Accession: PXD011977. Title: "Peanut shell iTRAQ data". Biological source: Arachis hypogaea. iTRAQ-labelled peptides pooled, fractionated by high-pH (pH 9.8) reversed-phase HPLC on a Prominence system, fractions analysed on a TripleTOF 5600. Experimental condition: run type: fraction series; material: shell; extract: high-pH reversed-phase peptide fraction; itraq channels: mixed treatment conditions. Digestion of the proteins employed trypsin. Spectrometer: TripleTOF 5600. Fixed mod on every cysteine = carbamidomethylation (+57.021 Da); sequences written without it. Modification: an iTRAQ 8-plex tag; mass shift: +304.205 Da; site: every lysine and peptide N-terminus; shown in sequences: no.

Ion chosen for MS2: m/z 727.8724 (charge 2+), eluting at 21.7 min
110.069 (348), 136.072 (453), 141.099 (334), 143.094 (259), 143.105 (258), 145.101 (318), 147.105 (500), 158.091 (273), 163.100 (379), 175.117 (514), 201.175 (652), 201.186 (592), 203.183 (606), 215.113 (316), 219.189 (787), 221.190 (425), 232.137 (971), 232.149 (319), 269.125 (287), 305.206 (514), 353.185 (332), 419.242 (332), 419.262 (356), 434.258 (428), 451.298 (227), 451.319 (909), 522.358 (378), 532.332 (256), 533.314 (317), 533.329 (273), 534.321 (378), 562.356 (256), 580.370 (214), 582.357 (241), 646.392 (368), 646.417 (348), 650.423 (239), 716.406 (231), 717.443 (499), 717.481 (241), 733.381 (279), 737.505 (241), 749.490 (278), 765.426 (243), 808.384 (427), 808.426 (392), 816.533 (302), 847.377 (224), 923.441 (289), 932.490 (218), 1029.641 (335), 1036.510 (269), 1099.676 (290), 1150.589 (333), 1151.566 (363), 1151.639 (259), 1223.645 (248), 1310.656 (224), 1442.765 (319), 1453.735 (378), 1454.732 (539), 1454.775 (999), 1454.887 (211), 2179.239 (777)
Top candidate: NLDSLNFDGR
Conf.: 90%
Other possibilities: n/a
Modified residues: only the fixed ones; Formula: C55[13C]7H99N18[15N]O21; Calculated monoisotopic mass: 1453.7468 Da; Error: -11.4 ppm; Explained intensity: 17%; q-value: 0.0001; Order not shown by the fragments: S4-D8
Ions assigned: y1-NH3 158.091, y1 175.117, y2-NH3 215.113, y2 232.137, b1 419.262, b2 532.332, y7 808.384, y9 1036.510, b8 1223.645, prec 1454.732